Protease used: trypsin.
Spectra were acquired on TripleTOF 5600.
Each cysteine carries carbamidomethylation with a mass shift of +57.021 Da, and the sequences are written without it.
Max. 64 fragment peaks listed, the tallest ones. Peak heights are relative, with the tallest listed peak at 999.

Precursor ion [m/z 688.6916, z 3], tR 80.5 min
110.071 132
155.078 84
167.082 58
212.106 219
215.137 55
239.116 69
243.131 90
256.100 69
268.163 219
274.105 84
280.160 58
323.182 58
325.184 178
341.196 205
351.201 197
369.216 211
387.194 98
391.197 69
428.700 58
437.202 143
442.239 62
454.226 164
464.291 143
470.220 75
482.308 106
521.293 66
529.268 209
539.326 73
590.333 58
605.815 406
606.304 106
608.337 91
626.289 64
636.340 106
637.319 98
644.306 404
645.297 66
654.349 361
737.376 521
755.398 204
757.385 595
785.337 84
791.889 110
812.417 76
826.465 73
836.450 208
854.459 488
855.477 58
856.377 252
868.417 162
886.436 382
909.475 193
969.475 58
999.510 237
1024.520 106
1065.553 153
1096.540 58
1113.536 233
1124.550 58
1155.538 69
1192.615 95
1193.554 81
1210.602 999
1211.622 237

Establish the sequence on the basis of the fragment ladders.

Since the precursor at m/z 688.6916 has charge 3+, its neutral mass is 2063.053 Da.

We read the y series from the C-terminus, starting from water plus a proton (19.018):
y? 341.196: +322.178 = a gap that this step does not resolve
y? 442.239: +101.043 = T
y? 529.268: +87.029 = S
y? 644.306: +115.038 = D
y? 757.385: +113.079 = L/I
y? 886.436: +129.051 = E
y? 999.510: +113.074 = L/I
y? 1113.536: +114.026 = N
y? 1210.602: +97.066 = P
From: last y ion; to: whole peptide (MH+); difference: 853.46 = a gap that this step does not resolve

b series read N-terminus first; origin at a proton (1.007):
b? 268.163: +267.156 = a gap that this step does not resolve
b? 369.216: +101.053 = T
b? 539.326: +170.110 = a gap consistent with A + V, or G + L/I
b? 654.349: +115.023 = D
b? 755.398: +101.049 = T
b? 854.459: +99.061 = V
b? 1065.553: +211.094 = a gap consistent with N + P

Partial sequence: [gap 267.156]T[gap 170.110]DTVPNLELDST[gap 322.178]. I and L are not distinguished.

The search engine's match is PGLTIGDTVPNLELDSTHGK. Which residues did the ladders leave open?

PGL weighs 267.158, for the gap of 267.156.
IG weighs 170.106, for the gap of 170.110.
HGK weighs 322.175, for the gap of 322.178.
Whole peptide: calculated 2063.053 Da, measured 2063.053.

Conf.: firm
Assignments:
immonium H 110.071
internal TH 239.116
b3 268.163
internal GDT 274.105
y3-H2O 323.182
y3 341.196
b4-H2O 351.201
b4 369.216
y4 442.239
b5-H2O 464.291
y5 529.268
b6 539.326
y11^2 605.815
y6-H2O 626.289
b7-H2O 636.340
y6 644.306
b7 654.349
b8-H2O 737.376
b8 755.398
y7 757.385
y15^2 791.889
a9 826.465
b9-H2O 836.450
b9 854.459
y8-H2O 868.417
y8 886.436
y9 999.510
b11 1065.553
y10-NH3 1096.540
y10 1113.536
y11-H2O 1192.615
y11 1210.602